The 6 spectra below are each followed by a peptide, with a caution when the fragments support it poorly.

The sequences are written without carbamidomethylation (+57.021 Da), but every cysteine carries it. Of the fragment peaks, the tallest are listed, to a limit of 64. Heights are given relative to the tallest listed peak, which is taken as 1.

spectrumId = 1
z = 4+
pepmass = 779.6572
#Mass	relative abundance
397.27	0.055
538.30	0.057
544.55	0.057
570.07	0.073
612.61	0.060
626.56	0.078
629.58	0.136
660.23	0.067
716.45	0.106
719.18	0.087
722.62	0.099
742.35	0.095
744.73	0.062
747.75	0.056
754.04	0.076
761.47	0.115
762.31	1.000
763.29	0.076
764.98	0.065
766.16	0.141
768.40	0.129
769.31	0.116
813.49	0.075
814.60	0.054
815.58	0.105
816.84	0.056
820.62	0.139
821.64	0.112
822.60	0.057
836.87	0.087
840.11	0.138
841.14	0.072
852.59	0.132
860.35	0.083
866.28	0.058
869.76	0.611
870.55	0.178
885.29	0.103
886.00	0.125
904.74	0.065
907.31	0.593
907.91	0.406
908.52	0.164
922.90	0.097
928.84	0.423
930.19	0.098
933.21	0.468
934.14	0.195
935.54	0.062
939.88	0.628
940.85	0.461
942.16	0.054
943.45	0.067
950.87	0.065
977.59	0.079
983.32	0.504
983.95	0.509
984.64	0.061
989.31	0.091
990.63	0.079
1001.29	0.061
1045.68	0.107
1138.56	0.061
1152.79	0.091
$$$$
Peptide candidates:
1. APEVLFRPDLIGEEYEGIHEVLAYSIR - almost certain
Molecular formula: C143H219N35O43; Theoretical neutral mass: 3114.6026 Da
Ion assignments:
y22^3+	869.76
y23^3+	907.31
y25^3+	983.32
y16^2+	933.21
y21^3+	820.62
y14^2+	840.11
y11^2+	629.58
y20^3+	768.40
b16^2+	930.19
y17^2+	989.31
b23^3+	860.35
b11^2+	626.56
b7	813.49
y15^2+	904.74
b10	1138.56
y4	538.30
b4	397.27

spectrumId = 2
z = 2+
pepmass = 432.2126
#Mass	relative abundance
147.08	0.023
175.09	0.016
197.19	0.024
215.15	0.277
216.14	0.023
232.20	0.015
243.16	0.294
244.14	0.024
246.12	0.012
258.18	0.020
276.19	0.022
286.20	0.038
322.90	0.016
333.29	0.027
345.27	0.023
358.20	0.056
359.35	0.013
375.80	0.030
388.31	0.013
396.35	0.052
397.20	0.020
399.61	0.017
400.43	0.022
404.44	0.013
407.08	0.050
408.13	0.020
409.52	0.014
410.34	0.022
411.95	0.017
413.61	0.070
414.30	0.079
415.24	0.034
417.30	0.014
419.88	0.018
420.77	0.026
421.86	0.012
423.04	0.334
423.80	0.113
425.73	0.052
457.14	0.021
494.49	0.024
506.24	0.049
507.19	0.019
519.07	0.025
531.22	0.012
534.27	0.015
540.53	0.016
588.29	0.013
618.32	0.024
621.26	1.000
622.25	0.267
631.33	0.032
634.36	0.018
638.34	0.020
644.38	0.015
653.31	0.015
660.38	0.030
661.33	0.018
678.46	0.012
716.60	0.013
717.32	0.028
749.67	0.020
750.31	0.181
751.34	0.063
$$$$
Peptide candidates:
1. LEDVMEK - highly likely
2. IEDVMEK - less likely
Mass alone cannot separate the I and L versions.
Molecular formula: C36H62N8O14S; Theoretical neutral mass: 862.4106 Da
Ion assignments (first sequence):
y5	621.26
precursor-18^2+	423.04
b2	243.16
a2	215.15
y5 13C	622.25
y6	750.31
y6 13C	751.34
b3	358.20
y3	407.08
y4	506.24
y6^2+	375.80
b6	717.32
y1	147.08
y2	276.19
b4	457.14
y2-18	258.18
y4 13C	507.19
b3 13C	359.35

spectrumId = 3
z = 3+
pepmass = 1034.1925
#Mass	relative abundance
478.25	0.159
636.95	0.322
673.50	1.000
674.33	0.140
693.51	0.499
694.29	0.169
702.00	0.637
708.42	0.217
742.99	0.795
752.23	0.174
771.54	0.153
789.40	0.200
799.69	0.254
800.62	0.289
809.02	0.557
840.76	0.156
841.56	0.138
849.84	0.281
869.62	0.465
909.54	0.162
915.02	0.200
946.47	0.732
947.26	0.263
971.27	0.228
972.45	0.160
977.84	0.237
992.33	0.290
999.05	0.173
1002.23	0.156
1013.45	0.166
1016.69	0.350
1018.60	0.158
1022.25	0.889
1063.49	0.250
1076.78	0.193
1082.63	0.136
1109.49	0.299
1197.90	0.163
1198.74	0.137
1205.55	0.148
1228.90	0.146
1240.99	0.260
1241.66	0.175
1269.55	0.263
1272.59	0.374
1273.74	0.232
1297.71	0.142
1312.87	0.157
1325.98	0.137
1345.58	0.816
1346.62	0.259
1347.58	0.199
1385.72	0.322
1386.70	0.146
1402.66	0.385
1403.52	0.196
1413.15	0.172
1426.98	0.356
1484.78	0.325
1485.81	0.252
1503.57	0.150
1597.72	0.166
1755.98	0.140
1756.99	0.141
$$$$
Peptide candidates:
1. VMSDLQDEQILLVLTGPGQQNITEAMEK - highly likely
Molecular formula: C132H222N34O47S2; Theoretical neutral mass: 3099.5468 Da
Ion assignments:
y12^2+	673.50
y12	1345.58
b13^2+	742.99
b18-18^2+	946.47
y13^2+	702.00
y15^2+	809.02
b12^2+	693.51
b16-18^2+	869.62
y13	1402.66
b11	1272.59
b13	1484.78
b12	1385.72
b11^2+	636.95
y12 13C	1346.62
b14^2+	799.69
b13 13C	1485.81
y9	1063.49
b11 13C	1273.74
y6	708.42
y17^2+	915.02
b7	789.40
y13 13C	1403.52
y14^2+	752.23
b26^2+	1413.15
b14	1597.72
y4	478.25
y14	1503.57
b12 13C	1386.70
b16 13C	1756.99
b16	1755.98

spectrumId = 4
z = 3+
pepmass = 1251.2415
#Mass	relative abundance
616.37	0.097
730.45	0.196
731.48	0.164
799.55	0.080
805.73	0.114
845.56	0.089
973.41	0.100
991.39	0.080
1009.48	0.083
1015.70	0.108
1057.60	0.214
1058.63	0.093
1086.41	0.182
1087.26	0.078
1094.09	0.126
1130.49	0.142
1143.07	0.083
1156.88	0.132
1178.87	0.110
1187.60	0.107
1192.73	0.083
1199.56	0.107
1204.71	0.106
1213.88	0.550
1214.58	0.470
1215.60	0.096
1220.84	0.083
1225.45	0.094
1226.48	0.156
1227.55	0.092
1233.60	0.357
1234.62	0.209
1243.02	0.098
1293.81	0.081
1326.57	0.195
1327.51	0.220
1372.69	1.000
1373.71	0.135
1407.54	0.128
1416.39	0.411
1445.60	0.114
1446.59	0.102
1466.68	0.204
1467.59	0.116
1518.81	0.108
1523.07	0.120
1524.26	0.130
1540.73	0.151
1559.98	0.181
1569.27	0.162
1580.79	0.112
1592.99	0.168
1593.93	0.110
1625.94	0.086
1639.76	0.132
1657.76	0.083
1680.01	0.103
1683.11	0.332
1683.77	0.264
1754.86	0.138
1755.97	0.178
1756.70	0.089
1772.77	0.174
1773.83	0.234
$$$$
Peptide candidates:
1. YTADAGEITSPGYPNVNYANFQTCTWTIDIPSGK - about even
Ion assignments:
y21^2+	1213.88
b30^2+	1683.11
y26^2+	1466.68
b13	1326.57
y27^2+	1523.07
b22^2+	1187.60
y6	616.37
b10	1009.48
b10-18	991.39

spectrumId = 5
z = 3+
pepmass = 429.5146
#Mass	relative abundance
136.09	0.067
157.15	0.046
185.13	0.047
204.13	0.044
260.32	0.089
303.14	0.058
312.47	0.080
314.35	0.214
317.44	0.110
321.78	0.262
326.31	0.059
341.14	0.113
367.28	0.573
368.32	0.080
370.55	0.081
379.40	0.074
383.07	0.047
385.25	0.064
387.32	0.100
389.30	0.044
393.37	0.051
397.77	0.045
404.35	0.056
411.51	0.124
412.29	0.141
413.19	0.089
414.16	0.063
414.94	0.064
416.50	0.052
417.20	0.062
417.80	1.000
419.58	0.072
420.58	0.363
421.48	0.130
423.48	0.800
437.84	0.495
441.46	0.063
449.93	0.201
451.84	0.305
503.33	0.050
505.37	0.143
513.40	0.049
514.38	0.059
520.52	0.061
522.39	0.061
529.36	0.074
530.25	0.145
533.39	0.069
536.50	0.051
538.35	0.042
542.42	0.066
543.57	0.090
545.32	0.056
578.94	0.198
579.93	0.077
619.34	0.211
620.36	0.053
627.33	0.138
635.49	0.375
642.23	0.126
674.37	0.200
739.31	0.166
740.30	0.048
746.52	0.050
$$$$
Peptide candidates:
1. EYHDDPYYGK - almost certain
Molecular formula: C59H75N13O20; Theoretical neutral mass: 1285.5251 Da
Ion assignments:
precursor-18^3+	423.48
y3	367.28
b7-18^2+	451.84
b5-18^2+	321.78
y5^2+	314.35
b6-18	739.31
y4	530.25
b3-18	412.29
y5	627.33
b5-18	642.23
y3 13C	368.32
immonium Y	136.09
b4	545.32
b6-18 13C	740.30
y2	204.13

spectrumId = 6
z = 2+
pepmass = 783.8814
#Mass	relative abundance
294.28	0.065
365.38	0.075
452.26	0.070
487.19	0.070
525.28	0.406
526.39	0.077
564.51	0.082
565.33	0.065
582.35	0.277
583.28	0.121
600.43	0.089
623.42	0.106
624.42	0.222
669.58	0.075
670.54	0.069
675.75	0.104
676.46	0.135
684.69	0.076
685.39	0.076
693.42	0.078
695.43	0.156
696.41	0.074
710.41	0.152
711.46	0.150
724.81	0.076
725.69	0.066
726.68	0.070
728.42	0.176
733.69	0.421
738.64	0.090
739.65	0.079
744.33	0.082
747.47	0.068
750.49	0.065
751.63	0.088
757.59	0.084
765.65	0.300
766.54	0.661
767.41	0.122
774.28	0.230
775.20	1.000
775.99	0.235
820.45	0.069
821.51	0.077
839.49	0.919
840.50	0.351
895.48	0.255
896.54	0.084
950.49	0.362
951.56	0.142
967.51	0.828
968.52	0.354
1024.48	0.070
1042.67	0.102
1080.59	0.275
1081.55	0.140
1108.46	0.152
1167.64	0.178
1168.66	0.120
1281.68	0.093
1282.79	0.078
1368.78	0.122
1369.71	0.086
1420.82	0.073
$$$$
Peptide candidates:
1. TPSNSIQGSAVCAFK - almost certain
Molecular formula: C66H107N19O23S; Theoretical neutral mass: 1565.7508 Da
Ion assignments:
precursor-18^2+	775.20
y8	839.49
y9	967.51
y14^2+	733.69
y4	525.28
y9-17	950.49
y9 13C	968.52
y8 13C	840.50
b6-18	582.35
y10	1080.59
y5	624.42
y11	1167.64
b7	728.42
y6	695.43
b7-18	710.41
y9-17 13C	951.56
y10 13C	1081.55
y13	1368.78
y11 13C	1168.66
b11	1042.67
y12	1281.68
b6	600.43
y13 13C	1369.71
y12 13C	1282.79
y8-18	821.51
y4 13C	526.39
y3	365.38
y6 13C	696.41
b14	1420.82
b5	487.19
b11-18	1024.48
y2	294.28

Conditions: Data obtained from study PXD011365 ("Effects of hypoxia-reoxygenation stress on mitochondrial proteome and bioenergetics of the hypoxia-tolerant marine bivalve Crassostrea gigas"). The sample material stems from Magallana gigas. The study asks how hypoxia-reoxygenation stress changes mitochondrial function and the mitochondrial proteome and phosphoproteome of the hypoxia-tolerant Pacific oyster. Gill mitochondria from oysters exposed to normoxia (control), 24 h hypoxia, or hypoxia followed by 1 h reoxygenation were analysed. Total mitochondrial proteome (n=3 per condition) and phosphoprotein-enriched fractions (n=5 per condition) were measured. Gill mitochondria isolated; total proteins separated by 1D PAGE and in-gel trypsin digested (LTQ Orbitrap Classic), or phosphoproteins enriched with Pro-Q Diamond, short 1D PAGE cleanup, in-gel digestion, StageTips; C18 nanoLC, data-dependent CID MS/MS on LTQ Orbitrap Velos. The enzyme used for digestion was trypsin. MS2 resolution: low (0.5 m/z tolerance).